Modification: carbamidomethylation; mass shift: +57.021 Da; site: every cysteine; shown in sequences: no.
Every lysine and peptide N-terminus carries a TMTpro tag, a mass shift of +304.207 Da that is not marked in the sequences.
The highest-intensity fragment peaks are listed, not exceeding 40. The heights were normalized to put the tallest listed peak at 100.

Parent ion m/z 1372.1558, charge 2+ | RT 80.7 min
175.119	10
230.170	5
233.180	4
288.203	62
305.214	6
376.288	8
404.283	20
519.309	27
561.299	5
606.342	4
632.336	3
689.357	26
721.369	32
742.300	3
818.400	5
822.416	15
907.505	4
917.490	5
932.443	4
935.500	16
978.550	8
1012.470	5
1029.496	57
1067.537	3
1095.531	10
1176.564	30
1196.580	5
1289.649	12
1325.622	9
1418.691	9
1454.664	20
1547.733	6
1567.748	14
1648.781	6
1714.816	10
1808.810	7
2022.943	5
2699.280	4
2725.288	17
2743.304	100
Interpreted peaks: 175.119 [y(1)] | 288.203 [y(2)] | 305.214 [cleaved tag] | 376.288 [a(1)] | 404.283 [b(1)] | 519.309 [b(2)] | 561.299 [y(5)] | 606.342 [b(3)] | 632.336 [y(6)] | 689.357 [y(7)] | 721.369 [b(4)] | 818.400 [y(8)] | 822.416 [b(5)] | 907.505 [a(6)] | 917.490 [b(6)-H2O] | 932.443 [y(9)] | 935.500 [b(6)] | 1012.470 [y(10)-NH3] | 1029.496 [y(10)] | 1067.537 [a(7)] | 1095.531 [b(7)] | 1176.564 [y(11)] | 1196.580 [b(8)] | 1289.649 [y(12)] | 1325.622 [b(9)] | 1418.691 [y(13)] | 1454.664 [b(10)] | 1547.733 [y(14)] | 1567.748 [b(11)] | 1648.781 [y(15)] | 1714.816 [b(12)] | 1808.810 [y(16)] | 2022.943 [y(18)] | 2743.304 [precursor]
Interpretation: VDSDTLCTEEIFPNEGAGTDLR (confidence 0.99)
Mods: only the fixed ones; Formula: C109[13C]7H184N28[15N]2O44S; Precursor error: -0.3 ppm; Explained intensity: 93%; Bond coverage: 19 of 21; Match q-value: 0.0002; From protein: NADH-ubiquinone oxidoreductase 75 kDa subunit, mitochondrial (Ndufs1, Q66HF1); Organism: Rattus norvegicus; Measured neutral mass: 2742.297 Da; Residues the ladder does not order: G18-D20

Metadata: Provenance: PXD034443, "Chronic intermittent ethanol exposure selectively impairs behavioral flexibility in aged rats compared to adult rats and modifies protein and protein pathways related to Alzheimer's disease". The sample was obtained from Rattus norvegicus. Experimental condition: material: hippocampus; time: aged (70 weeks old at start); tmt mix: ethanol gavage and water gavage rats; fraction: 9. Proteins were proteolysed with trypsin. The instrument in this experiment was Q Exactive HF.